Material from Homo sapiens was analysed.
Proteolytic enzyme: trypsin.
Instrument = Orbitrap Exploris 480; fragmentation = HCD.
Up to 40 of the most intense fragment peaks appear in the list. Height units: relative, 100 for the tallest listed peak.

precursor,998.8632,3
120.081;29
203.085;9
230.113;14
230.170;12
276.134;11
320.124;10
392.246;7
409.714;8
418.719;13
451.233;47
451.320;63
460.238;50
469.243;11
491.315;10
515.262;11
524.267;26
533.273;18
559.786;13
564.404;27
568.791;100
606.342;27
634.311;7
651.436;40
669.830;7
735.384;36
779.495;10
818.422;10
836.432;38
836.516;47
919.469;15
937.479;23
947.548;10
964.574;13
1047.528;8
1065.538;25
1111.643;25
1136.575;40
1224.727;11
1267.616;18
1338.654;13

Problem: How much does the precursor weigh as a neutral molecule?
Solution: 2993.568 Da [(m/z − 1.00728) × 3].

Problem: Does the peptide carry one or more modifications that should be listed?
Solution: Yes, modified as follows: a TMTpro tag on the N-terminus and a TMTpro tag on K22.

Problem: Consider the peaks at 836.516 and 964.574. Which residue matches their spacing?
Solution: The gap equals 128.058 and corresponds to glutamine (Q), which has a residue mass of 128.059.

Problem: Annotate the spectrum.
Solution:
- y1 +K(tmtpro), 451.320
- y2 +L, 564.404
- y3 +S, 651.436
- y4 +Q, 779.495
- y5 +G, 836.516
- y6 +Q, 964.574
- y7 +F, 1111.643
- y8 +I, 1224.727
- b1 +(tmtpro)-S, 392.246
- b2 +V, 491.315
- b3 +D, 606.342
- b4 +E, 735.384
- b5 +T, 836.432
- b6 +T, 937.479
- b7 +Q, 1065.538
- b8 +A, 1136.575
- b9 +M, 1267.616
- b10 +A, 1338.654
- y6-NH3, 947.548
- b5-H2O, 818.422
- b6-H2O, 919.469
- b7-H2O, 1047.528
- internal AM, 203.085
- internal TQ, 230.113
- internal FQ, 276.134
- internal FDG, 320.124
- F immonium, 120.081

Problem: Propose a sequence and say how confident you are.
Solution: (tmtpro)-SVDETTQAMAFDGIIFQGQSLK(tmtpro)
Conf.: very strong, 99%
Competing matches: nothing close

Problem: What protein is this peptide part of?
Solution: Splicing factor U2AF 65 kDa subunit (U2AF2, P26368), residues 204 to 225.

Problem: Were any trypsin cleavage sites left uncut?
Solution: None.

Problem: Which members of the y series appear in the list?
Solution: y1, y2, y3, y4, y5, y6, y7 and y8.